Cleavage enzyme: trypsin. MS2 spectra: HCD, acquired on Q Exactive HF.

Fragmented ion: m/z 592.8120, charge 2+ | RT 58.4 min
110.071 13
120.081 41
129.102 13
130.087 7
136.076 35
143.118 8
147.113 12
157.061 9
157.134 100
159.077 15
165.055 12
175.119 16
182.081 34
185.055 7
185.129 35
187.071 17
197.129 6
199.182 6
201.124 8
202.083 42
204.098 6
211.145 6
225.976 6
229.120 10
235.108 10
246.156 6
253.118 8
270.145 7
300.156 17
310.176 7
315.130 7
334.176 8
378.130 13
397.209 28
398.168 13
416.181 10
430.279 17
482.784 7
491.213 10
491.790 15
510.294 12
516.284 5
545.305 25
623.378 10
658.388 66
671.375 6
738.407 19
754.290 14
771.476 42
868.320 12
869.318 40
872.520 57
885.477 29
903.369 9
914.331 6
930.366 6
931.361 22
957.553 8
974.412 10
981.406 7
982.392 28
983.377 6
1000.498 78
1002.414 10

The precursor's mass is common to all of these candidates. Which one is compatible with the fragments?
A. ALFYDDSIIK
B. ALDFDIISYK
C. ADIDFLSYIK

B

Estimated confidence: near certain
Fragment ions: 147.113: y1 | 310.176: y2 | 397.209: y3 | 510.294: y4 | 623.378: y5 | 738.407: y6 | 885.477: y7 | 1000.498: y8 | 185.129: b2 | 300.156: b3 | 129.102: y1-H2O | 130.087: y1-NH3 | 157.134: a2 | 378.130: int. DFD | 491.213: int. LDFD | 120.081: imm. F | 136.076: imm. Y